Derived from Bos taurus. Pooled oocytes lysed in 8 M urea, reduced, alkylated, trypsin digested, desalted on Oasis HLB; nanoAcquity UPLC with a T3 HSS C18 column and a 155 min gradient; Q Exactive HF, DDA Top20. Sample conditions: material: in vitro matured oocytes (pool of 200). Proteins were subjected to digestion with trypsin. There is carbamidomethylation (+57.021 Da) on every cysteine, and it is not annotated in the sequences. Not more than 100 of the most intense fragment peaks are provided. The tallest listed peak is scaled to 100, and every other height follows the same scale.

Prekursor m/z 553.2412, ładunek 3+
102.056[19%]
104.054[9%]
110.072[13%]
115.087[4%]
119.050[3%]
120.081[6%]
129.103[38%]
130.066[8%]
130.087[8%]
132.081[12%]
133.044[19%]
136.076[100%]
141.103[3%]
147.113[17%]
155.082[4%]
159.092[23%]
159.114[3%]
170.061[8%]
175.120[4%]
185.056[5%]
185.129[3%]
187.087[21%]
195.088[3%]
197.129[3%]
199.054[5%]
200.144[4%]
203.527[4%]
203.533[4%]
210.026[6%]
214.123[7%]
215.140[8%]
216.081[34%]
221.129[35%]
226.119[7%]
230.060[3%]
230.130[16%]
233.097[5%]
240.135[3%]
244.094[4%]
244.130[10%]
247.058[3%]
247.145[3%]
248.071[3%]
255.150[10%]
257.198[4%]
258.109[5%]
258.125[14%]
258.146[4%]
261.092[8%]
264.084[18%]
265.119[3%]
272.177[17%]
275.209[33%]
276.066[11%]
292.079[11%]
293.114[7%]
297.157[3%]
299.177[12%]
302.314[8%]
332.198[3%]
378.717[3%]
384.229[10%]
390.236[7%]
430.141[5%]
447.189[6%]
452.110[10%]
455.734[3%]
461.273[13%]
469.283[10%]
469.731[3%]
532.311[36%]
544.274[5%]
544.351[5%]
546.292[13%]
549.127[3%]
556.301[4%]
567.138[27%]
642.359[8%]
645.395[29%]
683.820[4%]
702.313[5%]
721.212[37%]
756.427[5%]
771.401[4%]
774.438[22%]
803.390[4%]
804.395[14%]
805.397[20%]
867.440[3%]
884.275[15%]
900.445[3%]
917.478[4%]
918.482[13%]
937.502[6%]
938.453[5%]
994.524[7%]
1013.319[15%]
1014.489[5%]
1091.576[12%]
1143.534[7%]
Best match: CMCDPGYELAADKK (firm)
Formula: C68H108N18O24S3; Precursor mass error: +4.3 ppm; Matched intensity: 55%; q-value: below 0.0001; Protein: Metalloendopeptidase (TLL2, F1MF35); Residues whose order the peaks leave open: C1-M2
Ion assignments: y1 147.11, y2 275.21, y3 390.24, y4 461.27, y5 532.31, y6 645.40, y7 774.44, y8 937.50, y9 994.52, y10 1091.58, y10^2 546.29, y12^2 683.82, b2 292.08, b3 452.11, b4 567.14, b6 721.21, b7 884.28, b8 1013.32, y1-H2O 129.10, y1-NH3 130.09, y2-H2O 257.20, y5-NH3^2 258.15, y7-H2O 756.43, y7-H2O^2 378.72, b4-H2O 549.13, a1 133.04, a2 264.08, PG internal 155.08, LA internal 185.13, DK internal 244.13, CD-CO internal 248.07, AAD internal 258.11, YE-CO internal 265.12, CD internal 276.07, YE internal 293.11, CDPG internal 430.14, PGYE internal 447.19, imm E 102.06, imm M 104.05, imm Y 136.08